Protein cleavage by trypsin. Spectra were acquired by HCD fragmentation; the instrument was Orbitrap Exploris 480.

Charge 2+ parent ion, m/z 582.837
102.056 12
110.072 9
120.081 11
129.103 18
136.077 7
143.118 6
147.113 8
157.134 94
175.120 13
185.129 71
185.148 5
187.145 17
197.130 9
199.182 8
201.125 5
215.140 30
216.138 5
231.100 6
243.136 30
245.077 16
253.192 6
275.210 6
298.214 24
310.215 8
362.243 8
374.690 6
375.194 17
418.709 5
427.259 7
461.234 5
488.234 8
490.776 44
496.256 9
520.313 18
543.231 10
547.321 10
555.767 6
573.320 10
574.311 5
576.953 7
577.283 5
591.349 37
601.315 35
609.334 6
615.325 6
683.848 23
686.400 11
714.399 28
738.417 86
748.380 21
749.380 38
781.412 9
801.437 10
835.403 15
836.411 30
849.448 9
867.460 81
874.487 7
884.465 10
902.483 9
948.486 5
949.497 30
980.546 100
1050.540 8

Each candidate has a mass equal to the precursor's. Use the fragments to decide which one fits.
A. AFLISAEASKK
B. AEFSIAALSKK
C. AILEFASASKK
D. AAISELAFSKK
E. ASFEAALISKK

Answer: C
Match counts for b and y ions: 4 for A, 4 for B, 13 for C, 4 for D and 4 for E.

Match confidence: near certain
Identified fragments: 102.056 -> E immonium, 120.081 -> F immonium, 129.103 -> y1-H2O, 147.113 -> y1, 157.134 -> a2, 185.129 -> b2, 215.140 -> internal LE-CO, 243.136 -> internal LE, 275.210 -> y2, 298.214 -> b3, 362.243 -> y3, 427.259 -> b4, 490.776 -> y9^2, 520.313 -> y5, 547.321 -> y10^2, 591.349 -> y6, 738.417 -> y7, 849.448 -> y8-H2O, 867.460 -> y8, 980.546 -> y9